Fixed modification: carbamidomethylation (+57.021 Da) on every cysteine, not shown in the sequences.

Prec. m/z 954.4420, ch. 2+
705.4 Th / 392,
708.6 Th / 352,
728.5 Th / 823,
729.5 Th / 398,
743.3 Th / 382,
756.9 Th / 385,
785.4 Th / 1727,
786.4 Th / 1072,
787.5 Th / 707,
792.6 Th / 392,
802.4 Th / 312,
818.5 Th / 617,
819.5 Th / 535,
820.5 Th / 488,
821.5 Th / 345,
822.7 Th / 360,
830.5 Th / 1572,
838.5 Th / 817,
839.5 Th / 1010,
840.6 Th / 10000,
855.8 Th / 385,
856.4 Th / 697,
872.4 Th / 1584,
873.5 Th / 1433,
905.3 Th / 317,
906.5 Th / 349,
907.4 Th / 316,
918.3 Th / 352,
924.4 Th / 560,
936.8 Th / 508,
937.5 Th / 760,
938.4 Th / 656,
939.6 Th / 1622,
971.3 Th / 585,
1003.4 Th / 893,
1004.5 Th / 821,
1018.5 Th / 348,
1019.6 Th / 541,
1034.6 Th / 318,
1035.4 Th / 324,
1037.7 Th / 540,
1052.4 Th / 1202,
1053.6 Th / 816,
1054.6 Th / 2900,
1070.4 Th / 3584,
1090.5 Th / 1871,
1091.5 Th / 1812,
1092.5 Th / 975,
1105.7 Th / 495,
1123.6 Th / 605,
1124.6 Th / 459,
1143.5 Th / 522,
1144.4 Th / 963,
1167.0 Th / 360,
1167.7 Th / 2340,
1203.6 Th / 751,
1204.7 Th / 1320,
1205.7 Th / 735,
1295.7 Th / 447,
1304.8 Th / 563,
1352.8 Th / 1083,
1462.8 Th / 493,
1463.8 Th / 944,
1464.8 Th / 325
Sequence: AQFVCVISMSGPDMETK(+8.01) (0.90)
Modified residues: a heavy SILAC label on K17
Elemental formula: C74[13C]6H130N18[15N]2O27S3
Calculated mass: 1906.8718 Da
Precursor mass error: -1.3 ppm
Matched intensity: 20%
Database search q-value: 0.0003
Protein's organism: Staphylococcus aureus
Measured neutral mass: 1906.869 Da
Residues the ladder does not order: A1-V4, C5-V6, P12-K17
Ions assigned: y6 = 728.5; y7 = 785.4; y8 = 872.4; y9 = 1003.4; y10 = 1090.5; y11 = 1203.6; y13 = 1462.8; b6 = 705.4; b7 = 818.5; b10 = 1123.6; b9-H2O = 1018.5; b9-NH3 = 1019.6; y6 M+1 = 729.5; y7 M+1 = 786.4; b10 M+1 = 1124.6

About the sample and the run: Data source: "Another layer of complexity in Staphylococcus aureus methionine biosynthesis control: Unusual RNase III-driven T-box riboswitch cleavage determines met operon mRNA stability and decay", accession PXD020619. Organism(s): Staphylococcus aureus subsp. aureus str. Newman. The digest was prepared with trypsin. Spectra were acquired by CID fragmentation. MS2 resolution: low (0.5 m/z tolerance).